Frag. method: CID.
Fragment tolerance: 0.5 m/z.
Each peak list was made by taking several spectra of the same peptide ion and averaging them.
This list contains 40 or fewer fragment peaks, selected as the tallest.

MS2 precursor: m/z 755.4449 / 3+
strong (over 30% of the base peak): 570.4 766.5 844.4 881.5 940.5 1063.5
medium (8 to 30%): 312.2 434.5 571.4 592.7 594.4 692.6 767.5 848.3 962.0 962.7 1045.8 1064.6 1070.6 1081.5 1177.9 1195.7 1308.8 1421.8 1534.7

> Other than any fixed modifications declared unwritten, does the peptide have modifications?
Yes (a TMT 6/10/11-plex tag on the N-terminus, carbamidomethylation on C14 and a TMT 6/10/11-plex tag on K16).

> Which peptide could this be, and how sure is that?
- (tmt)-LNLPVDLSLILNHC(cam)GK(tmt)	very strong

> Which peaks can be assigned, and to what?
844.4 y5; 1070.6 y7; 592.7 y8^2; 692.6 y10^2; 848.3 y13^2; 962.0 y15^2; 570.4 b3; 766.5 b5; 881.5 b6; 1081.5 b8; 940.5 y6-NH3; 1063.5 b8-H2O; 571.4 b3 13C; 767.5 b5 13C; 1064.6 b8-H2O 13C